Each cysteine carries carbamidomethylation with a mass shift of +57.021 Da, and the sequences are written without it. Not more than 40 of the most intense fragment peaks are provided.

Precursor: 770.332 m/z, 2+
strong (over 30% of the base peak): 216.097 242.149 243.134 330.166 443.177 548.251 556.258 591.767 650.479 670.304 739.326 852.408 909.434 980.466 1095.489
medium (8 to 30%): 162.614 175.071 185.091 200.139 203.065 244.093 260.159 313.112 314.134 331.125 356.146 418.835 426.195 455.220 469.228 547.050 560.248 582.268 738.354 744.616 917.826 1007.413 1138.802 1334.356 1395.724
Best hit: SPEELNS[+79.9663]LGADSQL 0.99
Formula: C60H99N16O29P; Intensity explained: 72%; Bonds covered: 7 of 13; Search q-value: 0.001; Protein match: Solute carrier family 2, facilitated glucose transporter member 1-like (LOC113102279, A0A6P6PML4); Termini: one end was not made by the enzyme; Order not fixed by the main ion series: S1-P2, S7-G9, A10-S12, Q13-L14
Peak assignments: y2 (260.159), b2 (185.091), b3 (314.134), b4 (443.177), b5 (556.258), b6 (670.304), b9 (1007.413), y2-H2O (242.149), y2-NH3 (243.134), y3-NH3 (330.166), b7-H3PO4 (739.326), b8-H3PO4 (852.408), b9-H3PO4 (909.434), b10-H3PO4 (980.466), b11-H3PO4 (1095.489), int DS-CO (175.071), int DS (203.065), int SQ (216.097), int GAD (244.093), int DSQ-H2O (313.112), int DSQ (331.125), int PEE (356.146), int PEEL (469.228)

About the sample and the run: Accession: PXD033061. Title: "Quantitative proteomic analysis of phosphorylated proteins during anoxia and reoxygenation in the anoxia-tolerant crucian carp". Source organism: Carassius carassius. Digest: trypsin. Instrument | Q Exactive.